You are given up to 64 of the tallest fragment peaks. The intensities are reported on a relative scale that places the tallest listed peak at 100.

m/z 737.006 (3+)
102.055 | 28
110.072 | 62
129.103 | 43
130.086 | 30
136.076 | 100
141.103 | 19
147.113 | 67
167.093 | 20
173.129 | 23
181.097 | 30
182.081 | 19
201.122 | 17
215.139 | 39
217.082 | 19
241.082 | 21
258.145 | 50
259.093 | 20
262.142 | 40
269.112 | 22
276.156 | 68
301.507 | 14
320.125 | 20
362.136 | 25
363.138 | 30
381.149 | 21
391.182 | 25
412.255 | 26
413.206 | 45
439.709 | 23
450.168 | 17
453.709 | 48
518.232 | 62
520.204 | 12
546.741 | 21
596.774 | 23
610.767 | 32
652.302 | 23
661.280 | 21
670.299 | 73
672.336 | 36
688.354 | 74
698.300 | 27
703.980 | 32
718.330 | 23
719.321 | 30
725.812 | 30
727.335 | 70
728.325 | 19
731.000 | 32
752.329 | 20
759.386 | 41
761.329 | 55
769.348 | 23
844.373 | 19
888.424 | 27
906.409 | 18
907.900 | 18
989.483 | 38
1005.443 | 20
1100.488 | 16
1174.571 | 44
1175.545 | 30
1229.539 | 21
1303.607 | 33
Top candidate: VTH[Carbamidomethyl]ESSAHEGQTEAPSIDEK (prob. 0.80) / another sequence or form (prob. 0.20)
Measured neutral mass: 2207.996 Da
Labelled peaks: 688.354: y6 | 670.299: y18³⁺ | 276.156: y2 | 147.113: y1 | 518.232: b9²⁺ | 110.072: immonium H | 761.329: b14²⁺ | 258.145: y2-H2O | 453.709: b8²⁺ | 413.206: int(PSID) | 1174.571: y11 | 129.103: y1-H2O | 759.386: y7 | 989.483: y9 | 1303.607: y12 | 703.980: y19³⁺ | 610.767: b11²⁺ | 731.000: precursor-H2O³⁺ | 130.086: y1-NH3 | 725.812: b13²⁺ | 102.055: immonium E | 698.300: b6 | 888.424: y8 | 391.182: y3 | 652.302: y12²⁺ | 769.348: b7 | 173.129: a2 | 661.280: b12²⁺ | 546.741: b10²⁺ | 752.329: b14-H2O²⁺ | 844.373: b16-H2O²⁺ | 217.082: int(ES) | 907.900: y17²⁺ | 906.409: b8 | 201.122: b2

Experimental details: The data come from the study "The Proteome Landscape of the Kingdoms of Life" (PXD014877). Sample conditions: organism: Gallus gallus; fraction: high-pH fraction 7. The proteins were cleaved with trypsin. These are HCD spectra acquired on Q Exactive.